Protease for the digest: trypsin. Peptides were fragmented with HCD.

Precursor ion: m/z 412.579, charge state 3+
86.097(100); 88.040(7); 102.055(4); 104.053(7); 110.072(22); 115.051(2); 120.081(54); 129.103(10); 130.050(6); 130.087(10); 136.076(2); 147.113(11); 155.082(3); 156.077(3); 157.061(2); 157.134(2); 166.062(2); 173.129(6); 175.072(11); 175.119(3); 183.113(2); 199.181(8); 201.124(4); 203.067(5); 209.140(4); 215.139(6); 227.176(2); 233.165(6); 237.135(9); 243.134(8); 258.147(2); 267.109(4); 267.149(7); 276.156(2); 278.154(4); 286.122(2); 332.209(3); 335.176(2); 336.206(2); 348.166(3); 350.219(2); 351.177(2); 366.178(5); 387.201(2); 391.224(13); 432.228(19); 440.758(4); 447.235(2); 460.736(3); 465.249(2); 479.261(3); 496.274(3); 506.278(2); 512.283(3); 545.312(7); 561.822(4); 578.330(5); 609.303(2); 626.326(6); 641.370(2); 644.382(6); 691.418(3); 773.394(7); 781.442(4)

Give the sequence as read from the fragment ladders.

The precursor's neutral mass is 1234.715 Da, given m/z 412.579 and charge 3+.

The y series is read from the C-terminus and starts from water plus a proton (19.018):
y1 147.113: +128.095 = K
y2 278.154: +131.041 = M
y3 335.176: +57.022 = G
y4 432.228: +97.052 = P
y5 545.312: +113.084 = L/I
y6 644.382: +99.070 = V
y7 781.442: +137.060 = H
Delta mass, final y ion to intact peptide (MH+): 454.28 = a gap of unknown composition

b series (read from the N-terminus; start 1.007, a proton):
b2 227.176: +226.169 = maybe L/I + L/I
b? 691.418: +464.242 = a gap of unknown composition

The complement of y 781.442 lies 228.11 from b 227.176: possibly D + L/I, or E + V, or M + P

These singly charged ions give only part of the sequence: [226.169][228.11]HVLPGMK. L = Leu or Ile.

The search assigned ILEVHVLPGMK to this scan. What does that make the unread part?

The gap of 226.169 is IL, calculated 226.168.
The gap of 228.11 is EV, calculated 228.111.
Its calculated mass is 1234.711 Da, and the precursor gives 1234.715.

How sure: confident
Annotated peaks: 147.11 is y1 | 278.15 is y2 | 335.18 is y3 | 432.23 is y4 | 545.31 is y5 | 644.38 is y6 | 781.44 is y7 | 391.22 is y7++ | 440.76 is y8++ | 561.82 is y10++ | 227.18 is b2 | 691.42 is b6 | 129.10 is y1-H2O | 130.09 is y1-NH3 | 496.27 is y9-H2O++ | 199.18 is a2 | 155.08 is int(PG) | 209.14 is int(VH-CO) | 215.14 is int(LE-CO) | 237.14 is int(VH) | 243.13 is int(LE) | 286.12 is int(PGM) | 336.21 is int(VHV) | 348.17 is int(EVH-H2O) | 350.22 is int(HVL) | 366.18 is int(EVH) | 465.25 is int(EVHV) | 479.26 is int(LEVH) | 86.10 is immonium L/I | 102.06 is immonium E | 104.05 is immonium M | 110.07 is immonium H